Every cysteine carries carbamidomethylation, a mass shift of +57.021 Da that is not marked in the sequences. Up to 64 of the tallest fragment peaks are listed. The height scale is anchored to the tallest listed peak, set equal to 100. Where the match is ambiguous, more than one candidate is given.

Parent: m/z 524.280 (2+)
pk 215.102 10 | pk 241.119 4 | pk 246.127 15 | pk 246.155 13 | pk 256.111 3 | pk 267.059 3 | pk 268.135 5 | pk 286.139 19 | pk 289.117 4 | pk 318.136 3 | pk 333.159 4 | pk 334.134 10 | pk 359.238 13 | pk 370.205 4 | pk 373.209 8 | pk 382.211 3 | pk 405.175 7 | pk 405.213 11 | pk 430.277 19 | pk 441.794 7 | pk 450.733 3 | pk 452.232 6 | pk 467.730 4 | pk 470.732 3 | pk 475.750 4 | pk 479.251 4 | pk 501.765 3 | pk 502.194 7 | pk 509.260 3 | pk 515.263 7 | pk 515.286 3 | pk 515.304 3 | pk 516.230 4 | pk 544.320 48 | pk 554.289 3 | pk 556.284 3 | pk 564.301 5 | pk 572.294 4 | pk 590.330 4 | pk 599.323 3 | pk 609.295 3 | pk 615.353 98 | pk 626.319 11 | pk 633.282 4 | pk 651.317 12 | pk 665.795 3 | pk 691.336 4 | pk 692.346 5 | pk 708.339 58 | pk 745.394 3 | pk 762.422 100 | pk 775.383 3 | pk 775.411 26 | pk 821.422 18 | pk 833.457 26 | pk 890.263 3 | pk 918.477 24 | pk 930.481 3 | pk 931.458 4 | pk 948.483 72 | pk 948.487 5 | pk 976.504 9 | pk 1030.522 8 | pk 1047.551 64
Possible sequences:
#1 VN[+0.9840]AFANALAR, 99%
Modifications: deamidation on N2
Molecular formula: C46H74N14O14
Theoretical neutral mass: 1046.5509 Da
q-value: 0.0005
Species: Akkermansia muciniphila
Residues whose order the peaks leave open: A9-R10
Peak identities: y2+ at 246.155 | y3+ at 359.238 | y4+ at 430.277 | y5+ at 544.320 | y6+ at 615.353 | y7+ at 762.422 | y8+ at 833.457 | y9+ at 948.487 | b2+ at 215.102 | b3+ at 286.139 | y7-NH3+ at 745.394 | y9-NH3+ at 931.458 | precursor+ at 1047.551 | int(ANAL) at 370.205 | int(N[+0.9840]AFA) at 405.175

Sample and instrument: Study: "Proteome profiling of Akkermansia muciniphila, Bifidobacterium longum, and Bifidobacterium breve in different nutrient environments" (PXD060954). Sample from Akkermansia muciniphila ATCC BAA-835. The sample: strain: ATCC BAA-835; treatment: monoculture; medium: BHI base medium; material: cell pellet; time: 24 h. Enzymatic digestion was performed using trypsin. MS used: timsTOF Pro.